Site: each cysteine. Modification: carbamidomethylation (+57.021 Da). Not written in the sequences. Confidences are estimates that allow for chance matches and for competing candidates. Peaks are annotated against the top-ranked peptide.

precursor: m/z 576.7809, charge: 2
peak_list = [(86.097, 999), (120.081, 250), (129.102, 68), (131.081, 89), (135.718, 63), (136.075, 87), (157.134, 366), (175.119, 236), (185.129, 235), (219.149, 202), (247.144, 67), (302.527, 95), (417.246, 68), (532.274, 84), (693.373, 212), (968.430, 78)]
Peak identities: 86.097: immonium L/I, 136.075: immonium Y, 157.134: a2+, 175.119: y1+, 185.129: b2+, 417.246: y3+, 532.274: y4+, 968.430: y8+
Assignment: LASAYDDIER - fairly high
Formula: C49H77N13O19
Calculated monoisotopic mass: 1151.5459 Da
Bond coverage: 4 of 9
Order not fixed by the main ion series: L1-A2, S3-D6, I8-E9

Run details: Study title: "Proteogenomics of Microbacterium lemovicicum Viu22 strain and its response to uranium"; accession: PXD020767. Species sampled: Microbacterium sp. LEw-1055. Peptides were produced with trypsin as the protease. MS used: Q Exactive HF.